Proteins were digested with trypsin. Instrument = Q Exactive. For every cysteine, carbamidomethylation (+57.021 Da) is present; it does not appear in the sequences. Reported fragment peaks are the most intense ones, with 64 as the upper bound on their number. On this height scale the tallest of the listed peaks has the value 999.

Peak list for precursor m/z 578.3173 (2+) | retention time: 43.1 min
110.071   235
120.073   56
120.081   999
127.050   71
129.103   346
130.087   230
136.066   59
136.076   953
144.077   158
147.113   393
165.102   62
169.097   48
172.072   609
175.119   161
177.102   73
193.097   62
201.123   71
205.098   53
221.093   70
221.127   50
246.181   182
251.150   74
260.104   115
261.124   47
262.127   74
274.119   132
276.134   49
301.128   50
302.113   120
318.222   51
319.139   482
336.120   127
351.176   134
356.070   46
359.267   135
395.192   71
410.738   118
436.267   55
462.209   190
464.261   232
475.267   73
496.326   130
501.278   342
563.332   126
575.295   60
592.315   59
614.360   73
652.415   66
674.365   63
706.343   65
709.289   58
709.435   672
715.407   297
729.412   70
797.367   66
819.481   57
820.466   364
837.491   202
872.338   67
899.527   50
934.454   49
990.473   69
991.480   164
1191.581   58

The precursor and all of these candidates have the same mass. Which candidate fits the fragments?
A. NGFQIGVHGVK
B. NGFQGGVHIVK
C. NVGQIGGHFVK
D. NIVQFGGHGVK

B: NGFQGGVHIVK.

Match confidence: 0.99
Ions assigned:
110.071  imm H
120.081  imm F
129.103  y1-H2O
130.087  y1-NH3
144.077  a2
147.113  y1
172.072  b2
177.102  internal GF-CO
205.098  internal GF
246.181  y2
251.150  internal HI
276.134  internal FQ
301.128  b3-H2O
302.113  b3-NH3
319.139  b3
351.176  internal GGVH
359.267  y3
410.738  y8-NH3^2+
496.326  y4
652.415  y6
709.435  y7
797.367  b8
820.466  y8-NH3
837.491  y8